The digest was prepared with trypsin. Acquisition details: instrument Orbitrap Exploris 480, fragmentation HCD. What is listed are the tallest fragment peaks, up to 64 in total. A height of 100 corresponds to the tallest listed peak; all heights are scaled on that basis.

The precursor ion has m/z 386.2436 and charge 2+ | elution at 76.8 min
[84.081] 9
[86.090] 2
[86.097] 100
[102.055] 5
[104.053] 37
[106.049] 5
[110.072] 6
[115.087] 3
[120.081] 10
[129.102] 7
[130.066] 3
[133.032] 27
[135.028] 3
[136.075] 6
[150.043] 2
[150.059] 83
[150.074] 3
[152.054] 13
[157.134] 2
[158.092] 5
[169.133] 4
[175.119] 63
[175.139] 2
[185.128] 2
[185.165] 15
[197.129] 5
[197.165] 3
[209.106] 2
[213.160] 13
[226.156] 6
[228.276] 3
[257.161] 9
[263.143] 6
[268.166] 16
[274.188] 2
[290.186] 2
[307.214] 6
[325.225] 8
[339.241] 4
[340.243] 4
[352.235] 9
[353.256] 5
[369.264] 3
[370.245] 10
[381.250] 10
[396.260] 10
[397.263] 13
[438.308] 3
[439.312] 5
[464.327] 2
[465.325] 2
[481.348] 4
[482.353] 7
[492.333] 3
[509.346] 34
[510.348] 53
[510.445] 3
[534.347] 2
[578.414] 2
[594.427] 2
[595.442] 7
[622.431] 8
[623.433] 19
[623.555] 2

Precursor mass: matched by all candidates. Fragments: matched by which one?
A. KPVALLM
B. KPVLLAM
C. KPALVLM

Selected: A, KPVALLM.

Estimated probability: 90%
Peak annotations: 86.10 Imm-L/I, 150.06 y1, 104.05 Imm-M, 509.35 b5, 268.17 PVA internal, 396.26 b4, 381.25 PVAL internal, 84.08 Imm-K-NH3, 325.23 b3, 622.43 b6, 263.14 y2, 307.21 b3-H2O, 226.16 b2, 197.13 PV internal, 169.13 PV-CO internal, 481.35 a5, 157.13 AL-CO internal, 185.13 AL internal